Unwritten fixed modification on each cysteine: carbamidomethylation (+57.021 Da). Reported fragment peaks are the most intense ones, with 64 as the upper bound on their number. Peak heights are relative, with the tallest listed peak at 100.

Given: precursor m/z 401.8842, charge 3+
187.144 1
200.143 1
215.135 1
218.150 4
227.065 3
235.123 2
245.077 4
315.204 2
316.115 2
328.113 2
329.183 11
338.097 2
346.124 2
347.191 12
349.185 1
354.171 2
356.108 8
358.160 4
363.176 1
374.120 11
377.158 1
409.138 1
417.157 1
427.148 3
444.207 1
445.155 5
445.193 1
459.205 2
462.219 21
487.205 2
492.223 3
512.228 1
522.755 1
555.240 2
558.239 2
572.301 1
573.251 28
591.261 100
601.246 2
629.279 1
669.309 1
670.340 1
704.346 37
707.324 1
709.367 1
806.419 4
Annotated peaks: 218.150 y2, 315.204 y3, 572.301 y5, 709.367 y6, 806.419 y7
Peptide: LFHPHQEPAK
Probability correct: 90%
Modifications: none; Theoretical neutral mass: 1202.6196 Da; Precursor error: +9.2 ppm; Explained intensity: 4%; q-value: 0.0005; Organism: Mus musculus; Order not shown by the fragments: L1-H3, Q6-E7, A9-K10

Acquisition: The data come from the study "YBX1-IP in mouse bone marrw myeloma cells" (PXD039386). This one is from Mus musculus. Sample details: material: bone marrow myeloma cells; treatment: immunoprecipitation with anti-YBX1 antibody; extract: YBX1 immunoprecipitate, in-gel trypsin digest. Protease for the digest: trypsin. Acquired on Q Exactive HF with CID.